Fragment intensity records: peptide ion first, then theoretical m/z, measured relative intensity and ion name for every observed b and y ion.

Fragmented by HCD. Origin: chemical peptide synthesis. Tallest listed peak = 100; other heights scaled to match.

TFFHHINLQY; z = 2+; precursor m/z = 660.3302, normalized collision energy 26
569.793 → 100 (b9++)
505.764 → 44 (b8++)
449.222 → 31 (b7++)
1010.521 → 26 (b8)
310.140 → 20 (y2)
897.437 → 14 (b7)
249.123 → 13 (b2)
783.394 → 13 (b6)
182.081 → 9 (y1)
670.310 → 9 (b5)
1071.537 → 6 (y8)
423.224 → 5 (y3)
533.251 → 5 (b4)
1138.579 → 5 (b9)
536.272 → 4 (y8++)
537.267 → 3 (y4)
924.469 → 3 (y7)
396.192 → 2 (b3)
787.410 → 2 (y6)
609.806 → 1 (y9++)

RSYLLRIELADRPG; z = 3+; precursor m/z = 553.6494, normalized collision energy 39
665.878 → 100 (b11++)
173.092 → 84 (y2)
329.193 → 63 (y3)
520.288 → 55 (b4)
628.341 → 49 (y6)
757.384 → 39 (y7)
515.257 → 38 (y5)
516.303 → 34 (b8++)
751.920 → 34 (y13++)
395.240 → 32 (b6++)
870.468 → 28 (y8)
407.204 → 24 (b3)
608.364 → 22 (b10++)
633.372 → 22 (b5)
708.404 → 18 (y12++)
572.846 → 14 (b9++)
444.220 → 11 (y4)
626.872 → 9 (y11++)
570.330 → 7 (y10++)
244.140 → 4 (b2)
513.788 → 3 (y9++)
317.190 → 2 (b5++)
451.782 → 2 (b7++)
743.928 → 1 (b12++)
1330.748 → 1 (b11)

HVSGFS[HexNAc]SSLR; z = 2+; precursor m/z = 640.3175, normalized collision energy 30
1043.500 → 100 (y8)
237.135 → 54 (b2)
1142.569 → 21 (y9)
956.468 → 10 (y7)
752.378 → 4 (y5)
175.119 → 3 (y1)
324.167 → 3 (b3)
899.447 → 2 (y6)
528.257 → 1 (b5)

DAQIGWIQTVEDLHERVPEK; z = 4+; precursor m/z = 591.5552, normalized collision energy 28
726.378 → 100 (y12++)
790.407 → 72 (y13++)
846.949 → 34 (y14++)
315.130 → 32 (b3)
675.854 → 32 (y11++)
626.320 → 31 (y10++)
187.071 → 21 (b2)
671.315 → 19 (b6)
968.500 → 17 (y16++)
373.208 → 13 (y3)
485.235 → 11 (b5)
428.214 → 9 (b4)
504.285 → 9 (y8++)
561.799 → 9 (y9++)
564.969 → 8 (y14+++)
683.697 → 6 (y17+++)
147.113 → 5 (y1)
527.274 → 5 (y13+++)
757.420 → 5 (y6)
894.479 → 5 (y7)
628.378 → 4 (y5)
784.399 → 4 (b7)
939.989 → 4 (y15++)
447.743 → 2 (y7++)
484.588 → 2 (y12+++)
626.995 → 2 (y15+++)
646.002 → 2 (y16+++)
472.277 → 1 (y4)